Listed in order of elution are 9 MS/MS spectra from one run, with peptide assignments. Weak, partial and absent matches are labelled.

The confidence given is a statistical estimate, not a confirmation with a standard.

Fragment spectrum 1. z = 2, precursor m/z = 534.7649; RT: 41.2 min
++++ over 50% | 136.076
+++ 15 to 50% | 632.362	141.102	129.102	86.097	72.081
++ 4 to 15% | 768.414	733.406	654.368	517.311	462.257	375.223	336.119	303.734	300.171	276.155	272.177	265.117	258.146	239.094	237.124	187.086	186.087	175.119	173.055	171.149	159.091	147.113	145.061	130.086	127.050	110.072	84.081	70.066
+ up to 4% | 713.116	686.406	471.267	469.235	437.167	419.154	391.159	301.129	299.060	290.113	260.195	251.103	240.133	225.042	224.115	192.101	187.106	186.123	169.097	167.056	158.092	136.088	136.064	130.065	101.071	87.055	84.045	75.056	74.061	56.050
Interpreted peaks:
- 147.113: y1 +K
- 276.155: y2 +E
- 375.223: y3 +V
- 462.257: y4 +S
- 632.362: y6 +GL
- 733.406: y7 +T
- 173.055: b2 +GD
- 336.119: b3 +Y
- 437.167: b4 +T
- 129.102: y1-H2O
- 130.086: y1-NH3
- 258.146: y2-H2O
- 419.154: b4-H2O
- 145.061: a2
- 169.097: SV-H2O internal
- 187.106: SV internal
- 237.124: YT-CO internal
- 265.117: YT internal
- 72.081: immonium V
- 74.061: immonium T
- 84.045: immonium E-H2O
- 84.081: immonium K-NH3
- 86.097: immonium L/I
- 136.076: immonium Y
Peptide call: GDYTGLSVEK (confidence 99%)
Mass error: +1.6 ppm
Share of listed intensity explained: 59%

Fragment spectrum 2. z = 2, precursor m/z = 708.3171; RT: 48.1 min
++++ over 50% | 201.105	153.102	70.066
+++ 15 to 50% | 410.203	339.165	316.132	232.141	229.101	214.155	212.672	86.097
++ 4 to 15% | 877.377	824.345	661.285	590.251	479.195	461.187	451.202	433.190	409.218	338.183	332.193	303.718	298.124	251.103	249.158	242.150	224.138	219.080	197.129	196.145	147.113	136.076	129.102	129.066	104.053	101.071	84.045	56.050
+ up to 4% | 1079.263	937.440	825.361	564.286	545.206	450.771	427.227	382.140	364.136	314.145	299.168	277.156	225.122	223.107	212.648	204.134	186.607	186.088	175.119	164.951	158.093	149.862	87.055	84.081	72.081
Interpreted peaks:
- 175.119: y1 +R
- 232.141: y2 +G
- 590.251: y5 +END
- 661.285: y6 +A
- 824.345: y7 +Y
- 937.440: y8 +L
- 229.101: b2 +PM
- 316.132: b3 +S
- 479.195: b4 +Y
- 158.093: y1-NH3
- 298.124: b3-H2O
- 461.187: b4-H2O
- 201.105: a2
- 451.202: a4
- 219.080: MS internal
- 223.107: SY-CO internal
- 249.158: YL-CO internal
- 251.103: SY internal
- 277.156: YL internal
- 382.140: MSY internal
- 70.066: immonium P
- 84.045: immonium E-H2O
- 86.097: immonium L/I
- 87.055: immonium N
- 104.053: immonium M
- 136.076: immonium Y
Peptide call: PMSYLYAENDGR (confidence 99%)
Mass error: +0.7 ppm
Share of listed intensity explained: 56%

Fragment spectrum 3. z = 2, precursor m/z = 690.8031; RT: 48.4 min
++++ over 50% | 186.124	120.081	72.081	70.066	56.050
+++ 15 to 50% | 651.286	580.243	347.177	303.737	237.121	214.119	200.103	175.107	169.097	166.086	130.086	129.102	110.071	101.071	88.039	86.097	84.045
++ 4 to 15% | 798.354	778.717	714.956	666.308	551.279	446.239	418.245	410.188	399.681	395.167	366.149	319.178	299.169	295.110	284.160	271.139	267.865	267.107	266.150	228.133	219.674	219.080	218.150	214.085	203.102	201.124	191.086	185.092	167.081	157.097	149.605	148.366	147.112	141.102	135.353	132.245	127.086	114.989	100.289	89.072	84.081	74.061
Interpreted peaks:
- 166.086: y1 +F
- 237.121: y2 +A
- 267.107: b2 +HE
- 395.167: b3 +Q
- 580.243: b5 +NA
- 651.286: b6 +A
- 798.354: b7 +F
- 399.681: b7 2+
- 271.139: AQA internal
- 366.149: AFM(ox) internal
- 84.045: immonium E-H2O
- 101.071: immonium Q
- 110.071: immonium H
- 120.081: immonium F
Peptide call: HEQNAAFM(ox)AQAF (confidence 99%)
Mass error: -0.9 ppm
Share of listed intensity explained: 27%

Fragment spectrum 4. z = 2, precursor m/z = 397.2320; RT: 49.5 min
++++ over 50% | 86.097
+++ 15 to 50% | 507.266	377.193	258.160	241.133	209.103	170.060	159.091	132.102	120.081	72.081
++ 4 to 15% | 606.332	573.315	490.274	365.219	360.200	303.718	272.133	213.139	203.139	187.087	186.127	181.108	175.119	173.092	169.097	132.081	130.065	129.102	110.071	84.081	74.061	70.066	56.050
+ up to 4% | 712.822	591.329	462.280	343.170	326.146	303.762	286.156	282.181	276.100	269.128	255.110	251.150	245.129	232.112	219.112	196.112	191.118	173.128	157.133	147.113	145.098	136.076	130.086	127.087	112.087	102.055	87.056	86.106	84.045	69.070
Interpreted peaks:
- 132.102: y1 +L
- 203.139: y2 +A
- 209.103: b2 +HA
- 377.193: b4 +PA
- 490.274: b5 +L
- 591.329: b6 +T
- 573.315: b6-H2O
- 181.108: a2
- 462.280: a5
- 282.181: PAL internal
- 70.066: immonium P
- 74.061: immonium T
- 86.097: immonium L/I
- 110.071: immonium H
Peptide call: HAPALTAL (confidence 95%)
Mass error: +0.1 ppm
Share of listed intensity explained: 39%

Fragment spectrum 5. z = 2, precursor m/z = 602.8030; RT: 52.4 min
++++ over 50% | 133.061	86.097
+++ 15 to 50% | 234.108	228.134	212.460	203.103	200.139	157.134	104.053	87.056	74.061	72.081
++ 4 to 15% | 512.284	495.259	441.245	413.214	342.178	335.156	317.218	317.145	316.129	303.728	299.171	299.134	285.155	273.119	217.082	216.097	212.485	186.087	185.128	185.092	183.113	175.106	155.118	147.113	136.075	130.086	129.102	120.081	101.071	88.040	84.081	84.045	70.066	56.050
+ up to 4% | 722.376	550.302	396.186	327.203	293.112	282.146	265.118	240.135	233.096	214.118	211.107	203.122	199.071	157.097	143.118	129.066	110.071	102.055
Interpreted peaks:
- 133.061: y1 +N
- 234.108: y2 +T
- 335.156: y3 +T
- 228.134: b2 +NL
- 299.171: b3 +A
- 413.214: b4 +N
- 512.284: b5 +V
- 216.097: y2-H2O
- 217.082: y2-NH3
- 317.145: y3-H2O
- 211.107: b2-NH3
- 282.146: b3-NH3
- 396.186: b4-NH3
- 495.259: b5-NH3
- 87.056: a1
- 200.139: a2
- 157.134: LA-CO internal
- 175.106: TT-CO internal
- 185.092: TT-H2O internal
- 185.128: LA internal
- 186.087: AN internal
- 203.103: TT internal
- 214.118: NV internal
- 233.096: MT internal
- 285.155: ANV internal
- 327.203: VQV internal
- 342.178: NVQ internal
- 441.245: NVQV internal
- 72.081: immonium V
- 74.061: immonium T
- 84.045: immonium Q-NH3
- 86.097: immonium L/I
- 101.071: immonium Q
- 104.053: immonium M
Peptide call: NLANVQVMTTN (confidence 99%)
Mass error: -0.3 ppm
Share of listed intensity explained: 77%

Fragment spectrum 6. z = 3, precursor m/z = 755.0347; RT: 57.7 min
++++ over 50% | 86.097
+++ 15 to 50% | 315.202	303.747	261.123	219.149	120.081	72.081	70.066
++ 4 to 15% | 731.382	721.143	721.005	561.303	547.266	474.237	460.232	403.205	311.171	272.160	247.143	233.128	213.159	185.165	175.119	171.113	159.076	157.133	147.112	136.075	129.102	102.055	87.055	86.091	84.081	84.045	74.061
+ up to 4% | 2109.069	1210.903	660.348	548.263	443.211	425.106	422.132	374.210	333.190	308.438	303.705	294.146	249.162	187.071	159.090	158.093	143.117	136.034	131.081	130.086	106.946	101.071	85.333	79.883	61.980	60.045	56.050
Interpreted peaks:
- 175.119: y1 +R
- 460.232: y4 +GPM
- 547.266: y5 +S
- 660.348: y6 +L
- 731.382: y7 +A
- 159.076: b2 +SA
- 272.160: b3 +I
- 403.205: b4 +M
- 474.237: b5 +A
- 158.093: y1-NH3
- 443.211: y4-NH3
- 60.045: a1
- 131.081: a2
- 70.066: immonium P
- 74.061: immonium T
- 84.045: immonium E-H2O
- 86.097: immonium L/I
- 87.055: immonium N
- 101.071: immonium Q
- 102.055: immonium E
Peptide call: SAIMAANQTDLENATALSGPMR as its M+1 isotope (confidence 90%)
Share of listed intensity explained: 44%

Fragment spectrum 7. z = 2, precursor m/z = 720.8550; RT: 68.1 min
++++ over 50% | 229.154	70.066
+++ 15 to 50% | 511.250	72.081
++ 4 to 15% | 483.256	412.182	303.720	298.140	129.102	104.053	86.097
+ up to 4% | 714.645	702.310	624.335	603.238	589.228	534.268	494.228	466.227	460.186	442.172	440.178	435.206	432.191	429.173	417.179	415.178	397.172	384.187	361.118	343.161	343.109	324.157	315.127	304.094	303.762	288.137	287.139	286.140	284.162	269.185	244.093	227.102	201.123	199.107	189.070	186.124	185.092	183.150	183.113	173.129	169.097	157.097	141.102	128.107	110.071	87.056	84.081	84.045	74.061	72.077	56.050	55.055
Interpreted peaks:
- 229.154: y2 +PL
- 304.094: b3 +GDM
- 361.118: b4 +G
- 460.186: b5 +V
- 589.228: b6 +E
- 702.310: b7 +I
- 624.335: y6-H2O
- 343.109: b4-H2O
- 442.172: b5-H2O
- 432.191: a5
- 129.102: GV-CO internal
- 141.102: PA-CO internal
- 157.097: GV internal
- 169.097: PA internal
- 189.070: MG internal
- 244.093: EN internal
- 286.140: GVE internal
- 288.137: MGV internal
- 298.140: PAE internal
- 315.127: AEN internal
- 343.161: ENV internal
- 412.182: PAEN internal
- 417.179: MGVE internal
- 511.250: PAENV internal
- 70.066: immonium P
- 72.081: immonium V
- 84.045: immonium E-H2O
- 86.097: immonium L/I
- 87.056: immonium N
- 104.053: immonium M
Peptide call: GDMGVEIPAENVPL (confidence 60%); alternatively other (confidence 40%)

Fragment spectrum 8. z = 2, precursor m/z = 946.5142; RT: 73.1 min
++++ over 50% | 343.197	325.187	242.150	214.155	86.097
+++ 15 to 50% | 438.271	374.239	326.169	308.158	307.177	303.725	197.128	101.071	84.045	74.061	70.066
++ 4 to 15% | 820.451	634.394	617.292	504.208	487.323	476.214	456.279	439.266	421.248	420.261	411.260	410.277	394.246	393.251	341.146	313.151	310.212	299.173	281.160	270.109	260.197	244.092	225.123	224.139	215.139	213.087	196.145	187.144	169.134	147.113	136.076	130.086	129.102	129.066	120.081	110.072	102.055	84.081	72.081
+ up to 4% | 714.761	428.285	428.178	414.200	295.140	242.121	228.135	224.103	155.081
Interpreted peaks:
- 147.113: y1 +K
- 260.197: y2 +L
- 374.239: y3 +N
- 487.323: y4 +I
- 634.394: y5 +F
- 820.451: y7 +GQ(deam)
- 242.150: b2 +QI
- 343.197: b3 +T
- 456.279: b4 +L
- 129.102: y1-H2O
- 130.086: y1-NH3
- 224.139: b2-H2O
- 225.123: b2-NH3
- 325.187: b3-H2O
- 326.169: b3-NH3
- 438.271: b4-H2O
- 101.071: a1
- 214.155: a2
- 428.285: a4
- 129.066: GA internal
- 187.144: IT-CO internal
- 197.128: IT-H2O internal
- 213.087: PD internal
- 215.139: IT internal
- 228.135: IN internal
- 244.092: DGA internal
- 270.109: PDG internal
- 341.146: PDGA internal
- 504.208: PDGAY internal
- 617.292: PDGAYI internal
- 70.066: immonium P
- 74.061: immonium T
- 84.045: immonium Q-NH3
- 84.081: immonium K-NH3
- 86.097: immonium L/I
- 120.081: immonium F
- 136.076: immonium Y
Peptide call: QITLPDGAYIGQ(deam)FINLK (confidence 90%)
Mass error: +2.5 ppm
Share of listed intensity explained: 79%

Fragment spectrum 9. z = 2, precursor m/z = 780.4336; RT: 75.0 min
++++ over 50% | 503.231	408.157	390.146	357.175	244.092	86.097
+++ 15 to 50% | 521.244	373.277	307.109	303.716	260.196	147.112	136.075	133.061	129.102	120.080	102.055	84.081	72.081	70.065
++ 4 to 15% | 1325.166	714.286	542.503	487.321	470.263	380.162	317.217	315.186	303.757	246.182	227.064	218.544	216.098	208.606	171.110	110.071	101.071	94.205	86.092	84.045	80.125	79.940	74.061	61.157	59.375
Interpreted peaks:
- 147.112: y1 +K
- 246.182: y2 +V
- 317.217: y3 +A
- 487.321: y5 +GL
- 244.092: b2 +DQ
- 357.175: b3 +L
- 470.263: b4 +L
- 129.102: y1-H2O
- 227.064: b2-NH3
- 216.098: a2
- 72.081: immonium V
- 84.045: immonium E-H2O
- 84.081: immonium K-NH3
- 86.097: immonium L/I
- 101.071: immonium Q
- 102.055: immonium E
Peptide call: DQLLVLMEEGLAVK as its M+2 isotope (confidence 99%)
Share of listed intensity explained: 42%

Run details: The analysed material came from Fructobacillus tropaeoli. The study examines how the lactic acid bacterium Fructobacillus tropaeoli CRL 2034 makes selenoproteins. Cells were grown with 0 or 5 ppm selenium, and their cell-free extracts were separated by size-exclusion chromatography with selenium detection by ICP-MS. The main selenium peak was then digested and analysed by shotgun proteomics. Digested with trypsin. Measured on Q Exactive HF (HCD).